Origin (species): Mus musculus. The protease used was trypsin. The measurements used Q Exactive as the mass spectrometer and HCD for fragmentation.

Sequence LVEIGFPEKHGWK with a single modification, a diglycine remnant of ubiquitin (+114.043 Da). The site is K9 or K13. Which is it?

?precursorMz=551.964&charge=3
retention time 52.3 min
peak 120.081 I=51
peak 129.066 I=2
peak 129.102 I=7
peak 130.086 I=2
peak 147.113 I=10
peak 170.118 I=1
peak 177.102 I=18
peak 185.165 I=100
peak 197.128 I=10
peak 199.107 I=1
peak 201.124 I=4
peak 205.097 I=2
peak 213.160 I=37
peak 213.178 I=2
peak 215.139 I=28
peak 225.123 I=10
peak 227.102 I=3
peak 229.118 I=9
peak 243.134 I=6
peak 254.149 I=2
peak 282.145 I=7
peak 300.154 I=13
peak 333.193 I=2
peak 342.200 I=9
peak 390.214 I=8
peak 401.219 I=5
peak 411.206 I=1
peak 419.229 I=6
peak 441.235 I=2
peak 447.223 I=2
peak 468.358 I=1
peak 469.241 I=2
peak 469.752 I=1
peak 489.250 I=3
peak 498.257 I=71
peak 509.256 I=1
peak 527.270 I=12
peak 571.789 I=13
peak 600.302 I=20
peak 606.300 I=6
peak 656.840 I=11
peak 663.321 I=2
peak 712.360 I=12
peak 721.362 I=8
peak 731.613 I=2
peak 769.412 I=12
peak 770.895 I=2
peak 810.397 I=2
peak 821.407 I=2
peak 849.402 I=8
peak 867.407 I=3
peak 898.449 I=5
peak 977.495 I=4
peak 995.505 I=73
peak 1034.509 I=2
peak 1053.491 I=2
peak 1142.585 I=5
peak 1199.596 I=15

Localization to K9 is in line with y1 at 147.113, y3 at 390.214 and y4 at 527.270; localization to K13 is not. Site = K9; peptide = LVEIGFPEK[+114.0429]HGWK.

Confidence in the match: high
Interpreted peaks: 147.113: y1 +K | 333.193: y2 +W | 390.214: y3 +G | 527.270: y4 +H | 769.412: y5 +K[+114.0429] | 898.449: y6 +E | 995.505: y7 +P | 498.257: y7++ | 1142.585: y8 +F | 571.789: y8++ | 1199.596: y9 +G | 600.302: y9++ | 656.840: y10++ +I | 721.362: y11++ +E | 770.895: y12++ +V | 213.160: b2 +LV | 342.200: b3 +E | 129.102: y1-H2O | 130.086: y1-NH3 | 977.495: y7-H2O | 489.250: y7-H2O++ | 712.360: y11-H2O++ | 185.165: a2 | 177.102: int(GF-CO) | 199.107: int(PE-CO) | 201.124: int(VE-CO) | 205.097: int(GF) | 215.139: int(EI-CO) | 225.123: int(EI-H2O) | 227.102: int(PE) | 229.118: int(VE) | 243.134: int(EI) | 282.145: int(EIG-H2O) | 300.154: int(EIG) | 447.223: int(EIGF) | 469.241: int(PEK[+114.0429]) | 606.300: int(PEK[+114.0429]H) | 663.321: int(PEK[+114.0429]HG) | 849.402: int(PEK[+114.0429]HGW) | 120.081: imm. F